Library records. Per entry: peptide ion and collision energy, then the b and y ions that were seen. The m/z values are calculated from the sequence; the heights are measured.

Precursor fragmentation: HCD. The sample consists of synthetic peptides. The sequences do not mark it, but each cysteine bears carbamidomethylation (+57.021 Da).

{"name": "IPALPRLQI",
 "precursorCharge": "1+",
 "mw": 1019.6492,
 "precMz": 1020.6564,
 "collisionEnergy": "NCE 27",
 "mass": [907.57, 889.56, 810.52, 761.50, 648.42, 626.40, 395.27],
 "relInt": [100, 16, 8, 8, 21, 21, 6],
 "ann": ["y8", "b8", "y7", "b7", "b6", "y5", "b4"]}

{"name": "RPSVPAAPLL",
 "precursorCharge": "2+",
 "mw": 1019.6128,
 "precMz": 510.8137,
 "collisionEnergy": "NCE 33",
 "mass": [889.53, 679.39, 608.35, 581.37, 440.26, 413.28, 388.72, 342.24, 340.20, 304.68, 269.16, 245.19, 132.10],
 "relInt": [7, 100, 16, 1, 5, 2, 4, 19, 9, 2, 3, 6, 5],
 "ann": ["b9", "b7", "b6", "y6", "b4", "y4", "b8(2+)", "y3", "b7(2+)", "b6(2+)", "b5(2+)", "y2", "y1"]}

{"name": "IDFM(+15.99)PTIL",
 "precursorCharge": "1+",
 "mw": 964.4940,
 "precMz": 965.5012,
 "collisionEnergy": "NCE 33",
 "mass": [834.41, 721.32, 620.27, 590.32, 523.22, 443.29, 376.19, 346.23, 245.19, 229.12],
 "relInt": [5, 9, 3, 5, 65, 96, 100, 6, 25, 19],
 "ann": ["b7", "b6", "b5", "y5", "b4", "y4", "b3", "y3", "y2", "b2"]}